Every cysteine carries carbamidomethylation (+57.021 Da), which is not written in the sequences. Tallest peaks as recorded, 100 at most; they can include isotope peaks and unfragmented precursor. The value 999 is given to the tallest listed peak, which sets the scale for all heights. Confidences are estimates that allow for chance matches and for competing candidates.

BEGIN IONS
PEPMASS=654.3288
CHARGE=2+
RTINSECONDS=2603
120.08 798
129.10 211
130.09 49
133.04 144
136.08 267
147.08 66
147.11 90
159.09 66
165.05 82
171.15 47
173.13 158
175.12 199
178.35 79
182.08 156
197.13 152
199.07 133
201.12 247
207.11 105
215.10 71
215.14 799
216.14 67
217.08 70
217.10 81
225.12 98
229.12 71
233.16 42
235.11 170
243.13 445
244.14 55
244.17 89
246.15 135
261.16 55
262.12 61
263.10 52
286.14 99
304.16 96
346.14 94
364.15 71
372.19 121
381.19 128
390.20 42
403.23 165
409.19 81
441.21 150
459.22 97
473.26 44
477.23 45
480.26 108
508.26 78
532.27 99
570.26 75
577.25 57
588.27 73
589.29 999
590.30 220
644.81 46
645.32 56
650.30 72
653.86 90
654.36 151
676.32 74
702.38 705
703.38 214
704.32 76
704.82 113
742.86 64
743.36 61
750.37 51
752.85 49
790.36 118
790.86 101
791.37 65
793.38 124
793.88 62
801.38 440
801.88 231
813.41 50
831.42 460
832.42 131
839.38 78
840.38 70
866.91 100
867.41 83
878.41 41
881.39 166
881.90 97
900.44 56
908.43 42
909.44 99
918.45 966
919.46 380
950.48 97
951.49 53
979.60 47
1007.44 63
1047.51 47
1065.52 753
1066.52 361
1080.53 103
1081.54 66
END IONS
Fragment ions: 175.12 y1; 304.16 y2; 403.23 y3; 532.27 y4; 589.29 y5; 702.38 y6; 831.42 y7; 918.45 y8; 1065.52 y9; 243.13 b2; 390.20 b3; 477.23 b4; 813.41 y7-H2O; 900.44 y8-H2O; 1047.51 y9-H2O; 225.12 b2-H2O; 372.19 b3-H2O; 459.22 b4-H2O; 588.27 b5-H2O; 215.14 a2; 645.32 parent-H2O^2+; 199.07 SE-H2O internal; 201.12 EV-CO internal; 207.11 FS-CO internal; 217.08 SE internal; 217.10 FS-H2O internal; 229.12 EV internal; 233.16 LF-CO internal; 235.11 FS internal; 261.16 LF internal; 286.14 GEV internal; 346.14 FSE-H2O internal; 364.15 FSE internal; 120.08 imm(F); 216.14 a2 iso1; 244.14 b2 iso1; 590.30 y5 iso1; 703.38 y6 iso1; 832.42 y7 iso1; 919.46 y8 iso1; 1066.52 y9 iso1
Ranked matches:
- ELFSEIGEVER	almost certain, 99%
Mods: none; Chemical formula: C57H90N14O21; Calculated monoisotopic mass: 1306.6405 Da; Precursor error: +1.9 ppm; Intensity explained: 63%; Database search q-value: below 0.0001; Order not fixed by the main ion series: E1-L2

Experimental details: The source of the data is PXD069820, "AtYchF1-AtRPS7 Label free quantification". Sample source (organism): Arabidopsis thaliana. Conditions of this sample: material: whole seedlings; time: 11 days old. Proteins were proteolysed with trypsin. The mass spectrometer used was Orbitrap Fusion Lumos, with HCD as the fragmentation method.